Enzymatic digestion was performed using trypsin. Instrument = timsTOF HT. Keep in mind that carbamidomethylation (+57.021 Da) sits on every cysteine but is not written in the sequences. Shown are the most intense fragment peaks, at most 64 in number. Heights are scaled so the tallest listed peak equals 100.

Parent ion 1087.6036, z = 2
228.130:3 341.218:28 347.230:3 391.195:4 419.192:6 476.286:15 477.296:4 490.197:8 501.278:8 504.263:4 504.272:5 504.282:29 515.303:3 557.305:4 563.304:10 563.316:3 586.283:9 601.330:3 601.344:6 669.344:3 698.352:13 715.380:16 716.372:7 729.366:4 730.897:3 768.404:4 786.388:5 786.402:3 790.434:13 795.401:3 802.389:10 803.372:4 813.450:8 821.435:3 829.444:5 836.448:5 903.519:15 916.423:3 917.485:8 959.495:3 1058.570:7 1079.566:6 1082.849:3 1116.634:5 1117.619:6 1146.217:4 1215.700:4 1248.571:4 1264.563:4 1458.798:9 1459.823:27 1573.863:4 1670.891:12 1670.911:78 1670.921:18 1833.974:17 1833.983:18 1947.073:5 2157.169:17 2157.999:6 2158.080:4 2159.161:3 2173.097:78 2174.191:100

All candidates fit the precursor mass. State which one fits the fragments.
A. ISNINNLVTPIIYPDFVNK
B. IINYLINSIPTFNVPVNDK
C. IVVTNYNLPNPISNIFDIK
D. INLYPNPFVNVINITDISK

The answer is D. How many b and y ions does each candidate match? 0 for A, 5 for B, 1 for C and 19 for D.

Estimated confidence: 99%
Peak labels: 228.130 is b2, 341.218 is b3, 347.230 is y3, 391.195 is internal NLY, 476.286 is a4, 504.282 is b4, 563.304 is y5, 601.330 is b5, 698.352 is b6-NH3, 715.380 is b6, 790.434 is y7, 795.401 is b7-NH3, 903.519 is y8, 917.485 is y16²⁺, 959.495 is b8, 1058.570 is b9, 1116.634 is y10, 1215.700 is y11, 1459.823 is y13, 1573.863 is y14, 1670.911 is y15, 1833.974 is y16, 1947.073 is y17, 2174.191 is precursor